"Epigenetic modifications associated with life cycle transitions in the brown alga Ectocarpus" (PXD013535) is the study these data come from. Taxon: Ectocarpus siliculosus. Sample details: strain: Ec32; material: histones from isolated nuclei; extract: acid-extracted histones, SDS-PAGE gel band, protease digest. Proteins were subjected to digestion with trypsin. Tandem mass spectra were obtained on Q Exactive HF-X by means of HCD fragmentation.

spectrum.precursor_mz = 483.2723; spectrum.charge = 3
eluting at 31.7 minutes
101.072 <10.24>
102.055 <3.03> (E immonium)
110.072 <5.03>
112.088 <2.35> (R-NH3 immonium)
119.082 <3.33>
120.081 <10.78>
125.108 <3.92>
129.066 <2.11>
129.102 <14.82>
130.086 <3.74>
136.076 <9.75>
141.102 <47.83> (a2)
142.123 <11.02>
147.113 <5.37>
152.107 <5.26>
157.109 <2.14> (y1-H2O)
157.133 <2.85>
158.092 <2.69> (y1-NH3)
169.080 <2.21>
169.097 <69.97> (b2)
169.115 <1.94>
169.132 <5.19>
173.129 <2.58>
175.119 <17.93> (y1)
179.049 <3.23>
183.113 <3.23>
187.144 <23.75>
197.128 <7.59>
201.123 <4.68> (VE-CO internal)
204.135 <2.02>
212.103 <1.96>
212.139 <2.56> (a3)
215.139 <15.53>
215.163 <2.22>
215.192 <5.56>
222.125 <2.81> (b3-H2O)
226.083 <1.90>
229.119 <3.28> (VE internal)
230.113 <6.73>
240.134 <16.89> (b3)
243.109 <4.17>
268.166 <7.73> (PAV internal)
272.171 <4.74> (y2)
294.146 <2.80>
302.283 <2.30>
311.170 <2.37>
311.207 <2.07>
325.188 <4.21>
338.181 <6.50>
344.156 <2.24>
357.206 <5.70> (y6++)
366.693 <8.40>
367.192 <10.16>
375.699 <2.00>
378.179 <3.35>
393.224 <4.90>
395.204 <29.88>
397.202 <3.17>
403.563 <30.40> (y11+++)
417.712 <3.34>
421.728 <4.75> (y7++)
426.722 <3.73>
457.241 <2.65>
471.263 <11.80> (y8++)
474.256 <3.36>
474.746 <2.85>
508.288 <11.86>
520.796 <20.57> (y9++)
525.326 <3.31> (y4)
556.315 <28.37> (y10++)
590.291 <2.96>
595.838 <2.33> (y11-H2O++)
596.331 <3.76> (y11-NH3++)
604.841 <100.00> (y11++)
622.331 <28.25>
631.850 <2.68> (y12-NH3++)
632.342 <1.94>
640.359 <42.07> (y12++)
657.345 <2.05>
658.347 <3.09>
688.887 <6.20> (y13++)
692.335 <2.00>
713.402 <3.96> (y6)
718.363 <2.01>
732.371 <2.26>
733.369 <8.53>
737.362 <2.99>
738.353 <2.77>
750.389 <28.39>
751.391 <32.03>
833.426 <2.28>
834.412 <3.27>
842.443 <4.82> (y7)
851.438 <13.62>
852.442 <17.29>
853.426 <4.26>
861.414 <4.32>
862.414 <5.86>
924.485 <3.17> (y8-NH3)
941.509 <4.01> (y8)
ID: APAPAVVETSPRPR
Confidence: very strong, 99%
Other possibilities: n/a
PTMs: none; Elemental formula: C63H106N20O19; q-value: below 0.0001; Protein's organism: Ectocarpus siliculosus; Order not shown by the fragments: T9-S10, P11-R12